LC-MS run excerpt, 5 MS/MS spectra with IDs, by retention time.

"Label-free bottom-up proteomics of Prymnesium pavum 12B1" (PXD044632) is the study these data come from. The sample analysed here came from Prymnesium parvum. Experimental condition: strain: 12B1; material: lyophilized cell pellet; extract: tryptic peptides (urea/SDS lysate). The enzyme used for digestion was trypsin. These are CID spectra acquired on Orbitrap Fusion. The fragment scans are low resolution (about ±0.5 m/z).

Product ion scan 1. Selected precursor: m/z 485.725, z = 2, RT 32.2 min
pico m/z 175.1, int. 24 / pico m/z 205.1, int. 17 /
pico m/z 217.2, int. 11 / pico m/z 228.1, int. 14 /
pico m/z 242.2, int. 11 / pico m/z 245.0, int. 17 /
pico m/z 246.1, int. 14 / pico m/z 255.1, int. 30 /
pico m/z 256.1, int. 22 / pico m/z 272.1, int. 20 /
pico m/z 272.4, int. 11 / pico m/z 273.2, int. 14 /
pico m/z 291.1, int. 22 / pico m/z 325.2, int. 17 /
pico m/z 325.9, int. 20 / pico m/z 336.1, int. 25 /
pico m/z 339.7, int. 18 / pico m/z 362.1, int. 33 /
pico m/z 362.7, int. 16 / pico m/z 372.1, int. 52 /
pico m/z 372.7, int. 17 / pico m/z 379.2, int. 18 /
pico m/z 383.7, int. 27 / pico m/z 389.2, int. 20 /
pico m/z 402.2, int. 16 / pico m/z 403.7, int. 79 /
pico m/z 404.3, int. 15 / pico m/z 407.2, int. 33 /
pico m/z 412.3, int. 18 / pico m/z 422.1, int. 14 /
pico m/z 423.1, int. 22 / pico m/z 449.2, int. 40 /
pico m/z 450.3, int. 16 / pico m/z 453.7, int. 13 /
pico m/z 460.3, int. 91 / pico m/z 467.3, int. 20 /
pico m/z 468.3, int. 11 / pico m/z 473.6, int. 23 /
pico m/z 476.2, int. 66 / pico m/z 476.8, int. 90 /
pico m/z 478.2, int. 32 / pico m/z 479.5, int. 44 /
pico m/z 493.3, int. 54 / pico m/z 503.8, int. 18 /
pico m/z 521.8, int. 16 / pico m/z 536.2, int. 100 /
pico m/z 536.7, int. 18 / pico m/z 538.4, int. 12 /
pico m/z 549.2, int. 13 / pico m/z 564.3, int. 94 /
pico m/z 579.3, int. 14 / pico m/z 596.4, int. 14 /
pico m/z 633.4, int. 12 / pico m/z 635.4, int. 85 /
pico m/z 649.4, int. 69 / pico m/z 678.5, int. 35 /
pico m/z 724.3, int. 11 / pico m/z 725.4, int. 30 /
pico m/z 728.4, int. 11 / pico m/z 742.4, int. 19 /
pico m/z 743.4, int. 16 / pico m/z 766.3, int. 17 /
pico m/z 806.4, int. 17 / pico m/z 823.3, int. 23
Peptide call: FGMAAAQM(+15.99)K, very high
Interpreted peaks:
y5 564.3
precursor-18(2+) 476.8
y6 635.4
y4 493.3
b4 407.2
b5 478.2
y7(2+) 383.7
b3 336.1
y8 823.3
b4-18 389.2
y8(2+) 412.3
b2 205.1
y7 766.3
y8-17 or b8-18 806.4
y3 422.1
b6 549.2

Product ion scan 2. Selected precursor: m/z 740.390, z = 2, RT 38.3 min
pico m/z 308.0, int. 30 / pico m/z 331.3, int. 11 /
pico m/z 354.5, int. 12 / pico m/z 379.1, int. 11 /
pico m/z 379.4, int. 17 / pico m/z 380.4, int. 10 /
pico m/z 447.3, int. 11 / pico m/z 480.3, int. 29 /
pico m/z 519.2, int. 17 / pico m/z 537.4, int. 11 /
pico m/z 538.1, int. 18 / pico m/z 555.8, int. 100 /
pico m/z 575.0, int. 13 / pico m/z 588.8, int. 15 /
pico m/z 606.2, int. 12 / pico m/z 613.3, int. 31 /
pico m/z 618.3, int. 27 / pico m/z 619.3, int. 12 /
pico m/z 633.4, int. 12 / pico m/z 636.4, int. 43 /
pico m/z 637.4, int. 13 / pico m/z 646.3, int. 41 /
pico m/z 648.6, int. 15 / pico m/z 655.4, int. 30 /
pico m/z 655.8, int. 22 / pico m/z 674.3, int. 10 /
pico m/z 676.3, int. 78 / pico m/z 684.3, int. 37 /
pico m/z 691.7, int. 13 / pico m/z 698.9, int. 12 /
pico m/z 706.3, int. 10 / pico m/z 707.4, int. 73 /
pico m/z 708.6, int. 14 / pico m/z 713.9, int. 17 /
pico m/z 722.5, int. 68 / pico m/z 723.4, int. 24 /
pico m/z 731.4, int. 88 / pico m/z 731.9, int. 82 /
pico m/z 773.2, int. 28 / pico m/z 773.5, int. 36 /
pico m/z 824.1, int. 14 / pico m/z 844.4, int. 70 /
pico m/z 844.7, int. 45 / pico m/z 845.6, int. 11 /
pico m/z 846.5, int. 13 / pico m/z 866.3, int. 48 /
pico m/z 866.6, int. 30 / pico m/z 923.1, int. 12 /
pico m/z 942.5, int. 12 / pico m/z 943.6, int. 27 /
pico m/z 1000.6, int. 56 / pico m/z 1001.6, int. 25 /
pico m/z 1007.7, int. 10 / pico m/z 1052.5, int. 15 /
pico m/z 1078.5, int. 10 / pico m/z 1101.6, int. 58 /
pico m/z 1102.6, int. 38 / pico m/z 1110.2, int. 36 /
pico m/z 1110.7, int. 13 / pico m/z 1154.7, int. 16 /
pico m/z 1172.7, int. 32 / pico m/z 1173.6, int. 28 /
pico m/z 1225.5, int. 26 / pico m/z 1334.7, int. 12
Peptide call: AVHATGVAPAESELK, very high
Interpreted peaks:
precursor-18(2+) 731.4
y6 676.3
b8 707.4
y8 844.4
y11 1101.6
y10 1000.6
b7 636.4
y11 M+1 1102.6
y7 773.5
y12 1172.7
b3 308.0
y13(2+) 655.4
b5 480.3
y12 M+1 1173.6
b7-18 618.3
y9 943.6
y10 M+1 1001.6
b4 379.4
b6-18 519.2
y12-18 1154.7
b7 M+1 637.4
b8(2+) 354.5
b7-18 M+1 619.3
b6 537.4

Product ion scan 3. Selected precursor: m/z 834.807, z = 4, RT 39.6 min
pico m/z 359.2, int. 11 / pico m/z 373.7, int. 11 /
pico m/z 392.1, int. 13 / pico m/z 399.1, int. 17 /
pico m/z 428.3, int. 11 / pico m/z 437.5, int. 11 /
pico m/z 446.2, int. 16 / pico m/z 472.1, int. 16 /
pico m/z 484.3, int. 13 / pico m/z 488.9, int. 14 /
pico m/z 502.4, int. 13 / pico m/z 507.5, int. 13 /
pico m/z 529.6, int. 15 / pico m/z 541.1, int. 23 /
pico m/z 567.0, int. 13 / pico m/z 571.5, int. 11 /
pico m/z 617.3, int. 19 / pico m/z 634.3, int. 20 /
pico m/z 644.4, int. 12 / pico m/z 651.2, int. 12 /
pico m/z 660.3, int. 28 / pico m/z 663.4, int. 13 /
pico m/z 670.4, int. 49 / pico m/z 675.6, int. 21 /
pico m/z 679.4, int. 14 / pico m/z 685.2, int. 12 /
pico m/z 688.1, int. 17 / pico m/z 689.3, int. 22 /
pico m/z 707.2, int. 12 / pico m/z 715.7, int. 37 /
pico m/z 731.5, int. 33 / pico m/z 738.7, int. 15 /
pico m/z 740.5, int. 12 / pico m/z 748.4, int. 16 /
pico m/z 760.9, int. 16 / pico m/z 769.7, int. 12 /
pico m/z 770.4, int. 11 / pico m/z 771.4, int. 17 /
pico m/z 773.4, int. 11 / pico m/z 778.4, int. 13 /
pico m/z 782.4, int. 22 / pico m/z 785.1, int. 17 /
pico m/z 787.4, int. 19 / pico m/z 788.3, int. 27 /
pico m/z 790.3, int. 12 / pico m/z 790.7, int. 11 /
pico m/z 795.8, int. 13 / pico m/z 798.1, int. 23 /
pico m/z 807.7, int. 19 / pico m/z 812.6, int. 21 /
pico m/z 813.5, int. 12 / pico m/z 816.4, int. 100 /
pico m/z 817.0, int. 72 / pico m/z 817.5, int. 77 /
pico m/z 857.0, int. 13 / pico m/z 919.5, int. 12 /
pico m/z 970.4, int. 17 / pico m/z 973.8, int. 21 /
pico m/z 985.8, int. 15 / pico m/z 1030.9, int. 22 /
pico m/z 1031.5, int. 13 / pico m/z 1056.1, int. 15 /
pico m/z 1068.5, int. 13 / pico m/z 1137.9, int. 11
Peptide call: VASAVDDEDEDEDEDEDEDEDEEDERHR, high
Interpreted peaks:
y15(2+) 973.8
b8 or y12(2+) 787.4
y7 970.4
b10 or y16(2+) 1031.5
b5 428.3

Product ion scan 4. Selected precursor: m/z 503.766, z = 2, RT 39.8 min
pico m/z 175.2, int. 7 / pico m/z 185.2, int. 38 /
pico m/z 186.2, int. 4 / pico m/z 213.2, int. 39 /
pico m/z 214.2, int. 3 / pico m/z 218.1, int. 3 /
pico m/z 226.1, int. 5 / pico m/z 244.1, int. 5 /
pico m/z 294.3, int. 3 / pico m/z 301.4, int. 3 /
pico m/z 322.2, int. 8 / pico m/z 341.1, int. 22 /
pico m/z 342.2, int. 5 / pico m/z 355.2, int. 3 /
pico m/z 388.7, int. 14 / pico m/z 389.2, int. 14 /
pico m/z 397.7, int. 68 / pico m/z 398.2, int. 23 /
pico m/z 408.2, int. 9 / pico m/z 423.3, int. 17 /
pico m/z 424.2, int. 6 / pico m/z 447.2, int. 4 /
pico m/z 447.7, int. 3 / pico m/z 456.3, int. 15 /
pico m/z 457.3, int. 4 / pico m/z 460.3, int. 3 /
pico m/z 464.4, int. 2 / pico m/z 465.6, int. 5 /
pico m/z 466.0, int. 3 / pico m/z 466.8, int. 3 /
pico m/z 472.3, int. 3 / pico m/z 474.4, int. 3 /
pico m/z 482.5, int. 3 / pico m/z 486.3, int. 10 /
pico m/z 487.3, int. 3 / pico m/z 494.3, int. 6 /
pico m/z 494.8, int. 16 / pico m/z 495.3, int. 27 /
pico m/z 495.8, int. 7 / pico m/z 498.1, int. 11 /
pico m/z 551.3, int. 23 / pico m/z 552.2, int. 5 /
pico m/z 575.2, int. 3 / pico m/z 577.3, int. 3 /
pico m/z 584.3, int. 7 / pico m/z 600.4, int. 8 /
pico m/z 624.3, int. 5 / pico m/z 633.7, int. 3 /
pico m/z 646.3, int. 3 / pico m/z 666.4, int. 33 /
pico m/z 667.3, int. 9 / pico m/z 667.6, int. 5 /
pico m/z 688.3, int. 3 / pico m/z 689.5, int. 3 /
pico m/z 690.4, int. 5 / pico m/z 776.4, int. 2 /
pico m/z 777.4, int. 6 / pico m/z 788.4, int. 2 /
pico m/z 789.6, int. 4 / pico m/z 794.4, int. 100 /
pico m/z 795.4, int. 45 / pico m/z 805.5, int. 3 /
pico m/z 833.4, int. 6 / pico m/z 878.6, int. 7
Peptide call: LVQDGATFR, very high
Interpreted peaks:
y7 794.4
y7(2+) 397.7
y7 M+1 795.4
b2 213.2
a2 185.2
y6 666.4
y5 551.3
b3 341.1
y3 423.3
precursor-18(2+) 494.8
b4 456.3
y7-18(2+) 388.7
y6 M+1 667.3
y2 322.2
y1 175.2
b6 584.3
y4 494.3
y7-17 777.4
y3 M+1 424.2
y5 M+1 552.2
b4 M+1 457.3
y7-18 776.4

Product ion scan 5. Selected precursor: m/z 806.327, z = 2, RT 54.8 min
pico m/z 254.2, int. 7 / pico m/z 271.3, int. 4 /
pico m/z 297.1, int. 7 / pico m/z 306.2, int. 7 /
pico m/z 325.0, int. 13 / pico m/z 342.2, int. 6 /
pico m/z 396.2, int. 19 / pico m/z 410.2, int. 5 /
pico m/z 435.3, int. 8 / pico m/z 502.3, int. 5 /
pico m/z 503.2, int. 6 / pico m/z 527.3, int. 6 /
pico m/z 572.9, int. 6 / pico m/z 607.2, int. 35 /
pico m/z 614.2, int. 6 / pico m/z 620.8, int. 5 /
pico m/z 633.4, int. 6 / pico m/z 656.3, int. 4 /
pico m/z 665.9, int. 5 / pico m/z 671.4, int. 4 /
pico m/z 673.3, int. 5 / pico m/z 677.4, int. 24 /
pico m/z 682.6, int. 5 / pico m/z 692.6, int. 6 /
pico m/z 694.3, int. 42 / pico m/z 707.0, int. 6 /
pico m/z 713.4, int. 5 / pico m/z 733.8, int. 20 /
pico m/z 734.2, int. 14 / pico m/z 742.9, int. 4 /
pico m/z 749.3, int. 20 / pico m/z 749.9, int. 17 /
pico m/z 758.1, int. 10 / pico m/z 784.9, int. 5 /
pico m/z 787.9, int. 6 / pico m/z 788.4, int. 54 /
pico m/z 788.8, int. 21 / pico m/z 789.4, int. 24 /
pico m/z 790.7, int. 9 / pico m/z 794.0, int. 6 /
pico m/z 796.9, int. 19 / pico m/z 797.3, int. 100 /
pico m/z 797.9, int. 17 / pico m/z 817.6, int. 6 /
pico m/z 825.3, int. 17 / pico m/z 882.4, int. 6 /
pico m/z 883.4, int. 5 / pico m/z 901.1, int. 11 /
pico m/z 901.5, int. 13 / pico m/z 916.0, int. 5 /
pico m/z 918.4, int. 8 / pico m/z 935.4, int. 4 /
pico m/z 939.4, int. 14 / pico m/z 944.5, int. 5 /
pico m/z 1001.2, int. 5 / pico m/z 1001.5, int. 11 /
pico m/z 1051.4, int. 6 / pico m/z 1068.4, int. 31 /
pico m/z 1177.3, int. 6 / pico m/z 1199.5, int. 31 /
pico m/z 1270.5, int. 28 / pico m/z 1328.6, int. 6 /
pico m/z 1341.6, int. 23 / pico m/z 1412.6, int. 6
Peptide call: QAAAAMENMSGDEMR, very high
Interpreted peaks:
precursor-18(2+) 797.3
y6 694.3
y5 607.2
y10 1199.5
y9 1068.4
y11 1270.5
y12 1341.6
b5-17 396.2
y7 825.3
y8 939.4
b9-17 901.5
b9 918.4
y3 435.3
y2 306.2
b3-17 254.2
b4 342.2
b6-17 527.3
y9-17 1051.4
y13(2+) 707.0
y13 1412.6
b7 673.3
b7-17 656.3
b3 271.3
y12(2+) 671.4